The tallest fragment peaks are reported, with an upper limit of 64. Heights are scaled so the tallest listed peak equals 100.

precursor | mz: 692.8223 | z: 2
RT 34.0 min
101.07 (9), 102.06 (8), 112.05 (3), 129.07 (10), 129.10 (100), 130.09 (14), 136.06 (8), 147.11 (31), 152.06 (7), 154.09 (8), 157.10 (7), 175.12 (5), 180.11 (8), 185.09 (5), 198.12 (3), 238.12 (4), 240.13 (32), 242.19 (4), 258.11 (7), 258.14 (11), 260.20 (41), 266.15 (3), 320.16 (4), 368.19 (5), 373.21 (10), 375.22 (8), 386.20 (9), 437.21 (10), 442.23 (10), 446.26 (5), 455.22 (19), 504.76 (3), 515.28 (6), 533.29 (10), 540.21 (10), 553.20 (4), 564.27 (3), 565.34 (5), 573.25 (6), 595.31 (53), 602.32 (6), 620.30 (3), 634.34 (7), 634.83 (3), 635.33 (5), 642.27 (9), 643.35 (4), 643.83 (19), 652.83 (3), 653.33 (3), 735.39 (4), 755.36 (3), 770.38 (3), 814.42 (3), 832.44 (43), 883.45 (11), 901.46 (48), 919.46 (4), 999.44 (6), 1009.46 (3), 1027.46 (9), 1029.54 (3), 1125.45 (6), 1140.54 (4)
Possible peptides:
1. GAEKS[+79.9663]PTTSADLK	99%
Molecular formula: C54H94N15O25P
Calculated monoisotopic mass: 1383.6283 Da
Precursor error: +1.3 ppm
Share of listed intensity explained: 68%
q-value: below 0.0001
Neutral mass: 1383.630 Da
Order taken from the database: G1-A2
Matched peaks: y1 (147.11) | y2 (260.20) | y3 (375.22) | y4 (446.26) | y5 (533.29) | y6 (634.34) | y7 (735.39) | y7++ (368.19) | y8 (832.44) | y9 (999.44) | y10++ (564.27) | b2 (129.07) | b3 (258.11) | b4 (386.20) | b5 (553.20) | b11 (1125.45) | y1-H2O (129.10) | y1-NH3 (130.09) | y2-H2O (242.19) | y5-H2O (515.28) | y8-H2O (814.42) | y9-H3PO4 (901.46) | b5-H3PO4 (455.22) | b7-H3PO4 (653.33) | b11-H3PO4 (1027.46) | a2 (101.07) | p-H3PO4++ (643.83) | internal EK-H2O (240.13) | internal EK (258.14) | internal PTTSAD (573.25) | immonium E (102.06)

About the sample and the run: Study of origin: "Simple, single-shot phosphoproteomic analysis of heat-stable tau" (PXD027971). Species listed for the study: Macaca mulatta and Rattus norvegicus. Experimental condition: material: dorsolateral prefrontal cortex; time: 28.6 years of age; age group: aged; extract: heat-stable fraction, TiO2 phosphopeptide enrichment. Digested with trypsin. Note that the instrument was Q Exactive.